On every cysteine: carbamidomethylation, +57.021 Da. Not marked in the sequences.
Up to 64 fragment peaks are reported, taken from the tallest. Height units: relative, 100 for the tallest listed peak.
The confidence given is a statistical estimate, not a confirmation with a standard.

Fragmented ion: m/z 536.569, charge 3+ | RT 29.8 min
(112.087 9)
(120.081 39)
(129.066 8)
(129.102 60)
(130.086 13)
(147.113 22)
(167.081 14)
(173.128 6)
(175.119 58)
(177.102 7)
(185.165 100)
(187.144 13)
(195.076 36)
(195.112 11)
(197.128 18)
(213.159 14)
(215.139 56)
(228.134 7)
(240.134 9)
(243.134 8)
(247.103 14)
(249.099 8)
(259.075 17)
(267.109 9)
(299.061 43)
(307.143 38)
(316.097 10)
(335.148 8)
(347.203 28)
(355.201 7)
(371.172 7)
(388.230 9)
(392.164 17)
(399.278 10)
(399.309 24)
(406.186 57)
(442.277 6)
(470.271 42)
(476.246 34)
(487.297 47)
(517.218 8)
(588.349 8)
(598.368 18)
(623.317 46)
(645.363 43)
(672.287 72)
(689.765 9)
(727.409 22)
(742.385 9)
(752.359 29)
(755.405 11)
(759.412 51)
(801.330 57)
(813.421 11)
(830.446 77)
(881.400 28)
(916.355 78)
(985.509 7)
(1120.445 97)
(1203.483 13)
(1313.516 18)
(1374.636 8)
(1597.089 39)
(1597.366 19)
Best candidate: LVQM(+15.99)GFDEHEACR
Chance of being right: 99%
Molecular formula: C66H102N20O23S2 | Calculated monoisotopic mass: 1606.6868 Da | Bond coverage: 8 of 12 | Source protein: E2 ubiquitin-conjugating enzyme (A0A3Q0KIF4) | Organism: Schistosoma mansoni | Order not shown by the fragments: L1-V2, Q3-M4, G5-F6, H9-E10
Assigned peaks: 112.087 imm. R-NH3, 120.081 imm. F, 175.119 y1, 185.165 a2, 213.159 b2, 335.148 y2, 392.164 y6-H2O(2+), 406.186 y3, 517.218 y4-H2O, 672.287 y5, 689.765 y11-NH3(2+), 801.330 y6, 916.355 y7, 1120.445 y9, 1203.483 y10-CH4SO
Further peaks fit a co-eluting peptide: RLAEKEEEFEATR [z=3] - 347.203 y3, 470.271 b4, 476.246 y4, 598.368 b5, 623.317 y5, 727.409 b6, 752.359 y6, 881.400 y7

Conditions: The sample was taken from Schistosoma mansoni. Conditions of this sample: material: esophageal fragment of adult worm; time: adult, 45 days after mouse infection. Digest: trypsin. Instrument used: Q Exactive HF.